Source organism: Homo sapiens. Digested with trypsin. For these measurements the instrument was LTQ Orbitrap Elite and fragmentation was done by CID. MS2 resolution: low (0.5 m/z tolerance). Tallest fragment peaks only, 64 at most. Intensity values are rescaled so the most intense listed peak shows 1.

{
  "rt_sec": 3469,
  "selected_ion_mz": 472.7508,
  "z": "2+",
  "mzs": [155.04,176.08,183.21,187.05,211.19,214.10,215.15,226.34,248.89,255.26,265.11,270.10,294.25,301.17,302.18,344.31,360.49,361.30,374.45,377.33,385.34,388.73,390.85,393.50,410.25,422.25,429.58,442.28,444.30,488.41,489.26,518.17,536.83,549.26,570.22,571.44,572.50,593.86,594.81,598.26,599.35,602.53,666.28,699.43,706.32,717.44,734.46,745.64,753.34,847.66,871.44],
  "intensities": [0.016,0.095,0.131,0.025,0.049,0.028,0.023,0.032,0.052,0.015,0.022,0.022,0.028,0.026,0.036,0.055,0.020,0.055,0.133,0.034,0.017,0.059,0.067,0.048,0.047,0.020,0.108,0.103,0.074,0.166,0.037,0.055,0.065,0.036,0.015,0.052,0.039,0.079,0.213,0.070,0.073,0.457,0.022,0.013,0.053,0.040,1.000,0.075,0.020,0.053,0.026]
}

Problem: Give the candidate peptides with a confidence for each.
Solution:
1. PIYNPGQR: 0.98

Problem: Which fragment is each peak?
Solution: 183.21 a2, 211.19 b2, 374.45 b3, 488.41 b4, 489.26 b4 M+1, 571.44 y5, 717.44 y6-NH3, 734.46 y6, 847.66 y7

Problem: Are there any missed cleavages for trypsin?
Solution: No missed cleavages.

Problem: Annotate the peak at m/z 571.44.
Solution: m/z 571.44: y5, the last 5 residues (NPGQR), charge 1+.

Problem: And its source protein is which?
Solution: Complement C4-A (C4A, P0C0L4), residues 148 to 155 (shared; other genes: 1).

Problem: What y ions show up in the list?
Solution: y5, y6 and y7.